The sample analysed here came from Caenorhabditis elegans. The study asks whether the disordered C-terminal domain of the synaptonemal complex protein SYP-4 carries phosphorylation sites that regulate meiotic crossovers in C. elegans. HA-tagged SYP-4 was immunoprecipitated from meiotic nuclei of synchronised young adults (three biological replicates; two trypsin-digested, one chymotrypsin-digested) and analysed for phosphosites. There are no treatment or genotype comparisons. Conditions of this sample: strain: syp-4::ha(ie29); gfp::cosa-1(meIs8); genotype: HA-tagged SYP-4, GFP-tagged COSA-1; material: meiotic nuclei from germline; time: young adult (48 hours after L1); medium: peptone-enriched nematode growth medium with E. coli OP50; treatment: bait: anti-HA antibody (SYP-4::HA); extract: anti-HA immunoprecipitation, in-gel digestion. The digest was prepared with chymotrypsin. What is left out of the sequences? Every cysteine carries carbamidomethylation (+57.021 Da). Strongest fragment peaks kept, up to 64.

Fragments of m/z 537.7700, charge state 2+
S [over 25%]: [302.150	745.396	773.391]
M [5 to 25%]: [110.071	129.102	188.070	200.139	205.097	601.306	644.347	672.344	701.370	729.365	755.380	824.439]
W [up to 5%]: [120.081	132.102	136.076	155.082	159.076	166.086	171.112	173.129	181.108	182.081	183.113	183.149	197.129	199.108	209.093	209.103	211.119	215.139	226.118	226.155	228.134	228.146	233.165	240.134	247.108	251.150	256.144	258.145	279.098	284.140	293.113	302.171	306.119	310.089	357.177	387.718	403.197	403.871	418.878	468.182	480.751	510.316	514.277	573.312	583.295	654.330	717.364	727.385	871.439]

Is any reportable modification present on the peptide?
None to report.

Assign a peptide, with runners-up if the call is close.
1. ARQTGSATPW: 99%

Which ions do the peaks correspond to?
159.076,int(TG)
171.112,int(TP-CO)
199.108,int(TP)
205.097,y1
211.119,b2-NH3
228.146,b2
284.140,y2-H2O
302.150,y2
357.177,int(SATP)
403.197,y3
514.277,b5
573.312,a6
583.295,b6-H2O
601.306,b6
644.347,a7
654.330,b7-H2O
672.344,b7
745.396,a8
755.380,b8-H2O
773.391,b8

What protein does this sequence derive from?
DAO domain-containing protein (pdpr-1, Q9U300), residues 298 to 307.